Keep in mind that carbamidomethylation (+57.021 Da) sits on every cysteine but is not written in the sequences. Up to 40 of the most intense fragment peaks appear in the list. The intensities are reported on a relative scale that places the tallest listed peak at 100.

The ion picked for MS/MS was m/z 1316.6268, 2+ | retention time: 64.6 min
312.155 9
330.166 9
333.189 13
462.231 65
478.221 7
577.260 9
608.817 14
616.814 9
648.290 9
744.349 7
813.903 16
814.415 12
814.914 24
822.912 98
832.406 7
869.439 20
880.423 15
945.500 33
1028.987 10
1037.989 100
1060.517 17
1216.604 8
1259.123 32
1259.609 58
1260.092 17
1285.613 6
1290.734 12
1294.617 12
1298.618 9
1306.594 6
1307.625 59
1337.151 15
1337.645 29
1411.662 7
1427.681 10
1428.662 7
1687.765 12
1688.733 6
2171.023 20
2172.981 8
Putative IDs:
  DTILDWEDSLP[Oxidation]DRDLALADEASR - 0.70
  something else - 0.30
Observed mass: 2631.239 Da
Ions assigned:
312.155 9 b3-H2O
330.166 9 b3
333.189 13 y3
462.231 65 y4
478.221 7 ?
577.260 9 y5
608.817 14 y11++
616.814 9 ?
648.290 9 y6
744.349 7 b6
813.903 16 y15-H2O++
814.415 12 y8-H2O
814.914 24 ?
822.912 98 y15++
832.406 7 y8
869.439 20 ?
880.423 15 y16++
945.500 33 y9
1028.987 10 y18-H2O++
1037.989 100 y18++
1060.517 17 y10
1216.604 8 ?
1259.123 32 y22++
1259.609 58 ?
1260.092 17 ?
1285.613 6 ?
1290.734 12 ?
1294.617 12 ?
1298.618 9 ?
1306.594 6 ?
1307.625 59 parent-H2O++
1337.151 15 ?
1337.645 29 ?
1411.662 7 ?
1427.681 10 y13-NH3
1428.662 7 ?
1687.765 12 b14
1688.733 6 ?
2171.023 20 b19
2172.981 8 y19-NH3

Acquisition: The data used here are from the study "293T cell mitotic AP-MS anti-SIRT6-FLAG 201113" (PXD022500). Sample origin: Homo sapiens. The study asks how SIRT6 and the anaphase-promoting complex (APC/C) regulate each other during mitosis. HEK293T cells stably expressing FLAG-tagged SIRT6 or an empty vector were arrested in mitosis with paclitaxel, and anti-FLAG immunoprecipitates were analysed by affinity purification mass spectrometry to find SIRT6 interaction partners. Recorded for this sample: strain: HEK293T; material: cells; treatment: paclitaxel (mitotic arrest); time: mitosis; medium: DMEM with 10% fetal bovine serum; extract: anti-FLAG immunoprecipitation, in-gel digest. The digestion used trypsin. Spectra from Q Exactive HF, fragmentation method HCD.